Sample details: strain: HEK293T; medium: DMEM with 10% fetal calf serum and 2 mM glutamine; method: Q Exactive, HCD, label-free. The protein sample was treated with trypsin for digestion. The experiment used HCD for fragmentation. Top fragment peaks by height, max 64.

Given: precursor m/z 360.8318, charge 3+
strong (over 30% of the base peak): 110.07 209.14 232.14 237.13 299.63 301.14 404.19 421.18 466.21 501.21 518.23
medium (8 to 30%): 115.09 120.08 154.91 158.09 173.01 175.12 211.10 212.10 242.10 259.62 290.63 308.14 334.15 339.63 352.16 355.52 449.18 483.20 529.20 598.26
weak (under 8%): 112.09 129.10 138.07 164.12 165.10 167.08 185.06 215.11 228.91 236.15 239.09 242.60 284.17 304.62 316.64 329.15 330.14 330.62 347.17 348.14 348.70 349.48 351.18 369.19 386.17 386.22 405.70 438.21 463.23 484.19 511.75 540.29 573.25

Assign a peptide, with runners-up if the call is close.
HVDNPNGDGR
Estimated confidence: confident, 99%

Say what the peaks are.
{"110.07": "imm(H)", "112.09": "imm(R-17)", "158.09": "y1-17", "175.12": "y1", "209.14": "a2", "212.10": "int. NP", "215.11": "y2-17", "232.14": "y2", "237.13": "b2", "259.62": "y5^2", "299.63": "y6-17^2", "308.14": "y6^2", "329.15": "y3-18", "330.14": "y3-17", "334.15": "b3-18", "347.17": "y3", "352.16": "b3", "386.17": "y4-18", "404.19": "y4", "438.21": "a4", "449.18": "b4-17", "466.21": "b4", "501.21": "y5-17", "518.23": "y5", "598.26": "y6-17"}

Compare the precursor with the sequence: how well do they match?
theoretical_mz=360.8321; error=-0.8 ppm.

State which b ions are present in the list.
b2, b3 and b4.